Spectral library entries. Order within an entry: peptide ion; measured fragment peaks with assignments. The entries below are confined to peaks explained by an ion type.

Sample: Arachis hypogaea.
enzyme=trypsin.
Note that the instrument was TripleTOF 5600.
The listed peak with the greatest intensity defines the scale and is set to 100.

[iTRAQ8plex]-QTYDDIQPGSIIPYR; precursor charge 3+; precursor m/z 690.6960
• 136.076,"15" <Imm-Y>
• 155.082,"9" <internal-PG>
• 175.119,"14" <y1+>
• 224.105,"9" <internal-PGS-H2O>
• 242.115,"17" <internal-PGS>
• 305.212,"6" <cleaved tag>
• 321.156,"6" <y2-NH3+>
• 355.198,"14" <internal-PGSI>
• 405.269,"4" <a1+>
• 418.210,"22" <y3-NH3+>
• 433.269,"41" <b1+>
• 435.237,"31" <y3+>
• 495.172,"4" <internal-TYDD>
• 516.303,"12" <b2-H2O+>
• 534.316,"12" <b2+>
• 548.320,"13" <y4+>
• 661.398,"6" <y5+>
• 697.383,"4" <b3+>
• 748.438,"8" <y6+>
• 805.460,"26" <y7+>
• 812.406,"11" <b4+>
• 884.507,"4" <y8-H2O+>
• 902.510,"100" <y8+>
• 927.434,"90" <b5+>
• 1013.538,"6" <y9-NH3+>
• 1040.519,"11" <b6+>
• 1168.557,"6" <b7+>
Match probability: 99%

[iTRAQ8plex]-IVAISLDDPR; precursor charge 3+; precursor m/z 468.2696
• 175.121,"31" <y1+>
• 255.148,"8" <y2-NH3+>
• 272.172,"100" <y2+>
• 305.214,"15" <cleaved tag>
• 418.296,"41" <b1+>
• 517.366,"23" <b2+>
• 588.404,"20" <b3+>
• 815.437,"9" <y7+>
Match probability: 95%